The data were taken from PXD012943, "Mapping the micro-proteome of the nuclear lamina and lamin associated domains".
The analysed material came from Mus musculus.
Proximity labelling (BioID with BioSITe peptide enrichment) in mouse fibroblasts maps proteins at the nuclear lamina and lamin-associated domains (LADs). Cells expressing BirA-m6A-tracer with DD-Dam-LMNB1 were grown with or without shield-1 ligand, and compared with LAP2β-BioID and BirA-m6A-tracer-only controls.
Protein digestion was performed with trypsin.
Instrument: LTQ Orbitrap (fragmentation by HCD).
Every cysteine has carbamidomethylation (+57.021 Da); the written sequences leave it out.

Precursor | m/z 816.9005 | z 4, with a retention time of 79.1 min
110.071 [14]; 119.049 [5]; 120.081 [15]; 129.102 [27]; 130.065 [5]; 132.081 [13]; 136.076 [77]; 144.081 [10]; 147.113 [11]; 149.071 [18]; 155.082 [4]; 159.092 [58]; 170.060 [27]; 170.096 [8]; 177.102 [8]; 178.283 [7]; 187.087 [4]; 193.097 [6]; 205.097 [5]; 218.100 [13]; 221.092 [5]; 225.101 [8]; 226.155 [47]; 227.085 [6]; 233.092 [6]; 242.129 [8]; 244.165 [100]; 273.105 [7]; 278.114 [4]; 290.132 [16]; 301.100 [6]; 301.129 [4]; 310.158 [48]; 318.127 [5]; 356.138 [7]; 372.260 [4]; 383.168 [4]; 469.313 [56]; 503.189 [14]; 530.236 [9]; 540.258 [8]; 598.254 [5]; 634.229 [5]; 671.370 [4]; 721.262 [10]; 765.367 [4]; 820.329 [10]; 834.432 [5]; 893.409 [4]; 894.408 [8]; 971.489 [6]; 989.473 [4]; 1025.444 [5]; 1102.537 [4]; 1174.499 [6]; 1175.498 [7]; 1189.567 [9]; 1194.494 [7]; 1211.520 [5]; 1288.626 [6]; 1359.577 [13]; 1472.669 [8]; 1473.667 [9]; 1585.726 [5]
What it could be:
1. WMEANQHSLNILGQK[Biotin]VSMHYSDPKPK (likely)
Labelled peaks: 110.071 is immonium H; 129.102 is y1-H2O; 136.076 is immonium Y; 147.113 is y1; 159.092 is immonium W; 226.155 is y2-H2O; 244.165 is y2; 290.132 is a2; 301.129 is HY internal; 318.127 is b2; 356.138 is SMH internal; 372.260 is y3; 469.313 is y4; 503.189 is HYSD internal; 540.258 is GQK[Biotin] internal; 671.370 is y6; 765.367 is b18+++; 834.432 is y7; 894.408 is b21+++; 971.489 is y8; 1102.537 is y9; 1189.567 is y10; 1194.494 is b10-NH3; 1211.520 is b10; 1288.626 is y11